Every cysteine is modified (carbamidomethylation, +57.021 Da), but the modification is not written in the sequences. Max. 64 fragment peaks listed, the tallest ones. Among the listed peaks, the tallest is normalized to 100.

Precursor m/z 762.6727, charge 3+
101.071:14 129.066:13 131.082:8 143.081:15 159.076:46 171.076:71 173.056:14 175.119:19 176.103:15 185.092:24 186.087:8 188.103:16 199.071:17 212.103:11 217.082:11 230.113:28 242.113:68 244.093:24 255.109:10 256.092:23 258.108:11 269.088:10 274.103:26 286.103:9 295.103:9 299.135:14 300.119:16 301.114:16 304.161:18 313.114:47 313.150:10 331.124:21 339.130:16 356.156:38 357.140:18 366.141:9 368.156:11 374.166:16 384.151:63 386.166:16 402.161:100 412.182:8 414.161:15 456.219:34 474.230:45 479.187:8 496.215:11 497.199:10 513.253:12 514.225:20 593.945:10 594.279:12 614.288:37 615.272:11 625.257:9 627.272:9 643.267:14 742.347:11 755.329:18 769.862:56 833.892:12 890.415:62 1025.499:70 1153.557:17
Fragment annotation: -
Best hit: unknown

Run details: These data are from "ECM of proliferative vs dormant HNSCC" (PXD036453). Species listed for the study: Homo sapiens and Mus musculus. Conditions of this sample: strain: HEp3; material: tumor xenograft; health: head and neck squamous cell carcinoma; tumor state: dormant; extract: decellularized ECM-enriched insoluble fraction. Protease used: trypsin. Tandem mass spectra were obtained on LTQ Orbitrap Velos.